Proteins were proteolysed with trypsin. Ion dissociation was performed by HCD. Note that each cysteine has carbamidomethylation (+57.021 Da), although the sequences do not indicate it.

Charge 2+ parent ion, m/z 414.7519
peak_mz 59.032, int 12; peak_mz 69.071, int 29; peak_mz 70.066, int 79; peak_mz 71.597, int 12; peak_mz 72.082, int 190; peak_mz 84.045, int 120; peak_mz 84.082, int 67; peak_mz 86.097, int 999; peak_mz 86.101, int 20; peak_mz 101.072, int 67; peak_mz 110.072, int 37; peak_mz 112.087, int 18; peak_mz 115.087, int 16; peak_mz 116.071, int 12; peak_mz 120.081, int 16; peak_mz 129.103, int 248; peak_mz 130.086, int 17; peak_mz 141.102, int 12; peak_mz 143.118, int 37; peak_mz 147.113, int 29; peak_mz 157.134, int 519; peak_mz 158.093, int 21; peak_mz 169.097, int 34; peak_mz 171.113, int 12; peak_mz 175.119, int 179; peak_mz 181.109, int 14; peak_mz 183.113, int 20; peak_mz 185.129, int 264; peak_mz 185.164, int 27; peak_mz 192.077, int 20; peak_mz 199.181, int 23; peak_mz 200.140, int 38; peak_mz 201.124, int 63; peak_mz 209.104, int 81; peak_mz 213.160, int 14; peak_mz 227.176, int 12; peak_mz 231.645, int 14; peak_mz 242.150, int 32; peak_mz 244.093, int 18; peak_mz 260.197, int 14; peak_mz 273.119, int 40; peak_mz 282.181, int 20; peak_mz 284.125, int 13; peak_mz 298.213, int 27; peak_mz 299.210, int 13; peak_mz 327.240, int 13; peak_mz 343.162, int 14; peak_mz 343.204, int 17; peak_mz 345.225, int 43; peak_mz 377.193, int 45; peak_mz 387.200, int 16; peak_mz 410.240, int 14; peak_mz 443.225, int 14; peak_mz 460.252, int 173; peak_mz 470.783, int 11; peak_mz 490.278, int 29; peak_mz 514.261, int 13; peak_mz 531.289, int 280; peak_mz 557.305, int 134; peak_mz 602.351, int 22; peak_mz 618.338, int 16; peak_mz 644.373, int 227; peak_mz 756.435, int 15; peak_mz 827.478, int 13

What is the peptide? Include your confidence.
AIIAGIDR, fairly high, 95%

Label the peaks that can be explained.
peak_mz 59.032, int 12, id unassigned; peak_mz 69.071, int 29, id unassigned; peak_mz 70.066, int 79, id unassigned; peak_mz 71.597, int 12, id unassigned; peak_mz 72.082, int 190, id unassigned; peak_mz 84.045, int 120, id unassigned; peak_mz 84.082, int 67, id unassigned; peak_mz 86.097, int 999, id imm(L/I); peak_mz 86.101, int 20, id unassigned; peak_mz 101.072, int 67, id unassigned; peak_mz 110.072, int 37, id unassigned; peak_mz 112.087, int 18, id imm(R-17); peak_mz 115.087, int 16, id unassigned; peak_mz 116.071, int 12, id unassigned; peak_mz 120.081, int 16, id unassigned; peak_mz 129.103, int 248, id unassigned; peak_mz 130.086, int 17, id unassigned; peak_mz 141.102, int 12, id unassigned; peak_mz 143.118, int 37, id internal-GI-28; peak_mz 147.113, int 29, id unassigned; peak_mz 157.134, int 519, id a2; peak_mz 158.093, int 21, id y1-17; peak_mz 169.097, int 34, id unassigned; peak_mz 171.113, int 12, id internal-GI; peak_mz 175.119, int 179, id y1; peak_mz 181.109, int 14, id unassigned; peak_mz 183.113, int 20, id unassigned; peak_mz 185.129, int 264, id b2; peak_mz 185.164, int 27, id unassigned; peak_mz 192.077, int 20, id unassigned; peak_mz 199.181, int 23, id internal-II-28; peak_mz 200.140, int 38, id unassigned; peak_mz 201.124, int 63, id unassigned; peak_mz 209.104, int 81, id unassigned; peak_mz 213.160, int 14, id unassigned; peak_mz 227.176, int 12, id internal-II; peak_mz 231.645, int 14, id unassigned; peak_mz 242.150, int 32, id internal-IAG; peak_mz 244.093, int 18, id unassigned; peak_mz 260.197, int 14, id unassigned; peak_mz 273.119, int 40, id y2-17; peak_mz 282.181, int 20, id unassigned; peak_mz 284.125, int 13, id unassigned; peak_mz 298.213, int 27, id b3; peak_mz 299.210, int 13, id unassigned; peak_mz 327.240, int 13, id unassigned; peak_mz 343.162, int 14, id unassigned; peak_mz 343.204, int 17, id unassigned; peak_mz 345.225, int 43, id unassigned; peak_mz 377.193, int 45, id unassigned; peak_mz 387.200, int 16, id unassigned; peak_mz 410.240, int 14, id unassigned; peak_mz 443.225, int 14, id y4-17; peak_mz 460.252, int 173, id y4; peak_mz 470.783, int 11, id unassigned; peak_mz 490.278, int 29, id unassigned; peak_mz 514.261, int 13, id y5-17; peak_mz 531.289, int 280, id y5; peak_mz 557.305, int 134, id unassigned; peak_mz 602.351, int 22, id unassigned; peak_mz 618.338, int 16, id unassigned; peak_mz 644.373, int 227, id y6; peak_mz 756.435, int 15, id unassigned; peak_mz 827.478, int 13, id unassigned

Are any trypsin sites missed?
None present.

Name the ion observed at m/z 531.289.
What appears at m/z 531.289 is y5, namely the last 5 residues (AGIDR), charge 1+.

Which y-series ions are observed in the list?
y1, y4, y5 and y6.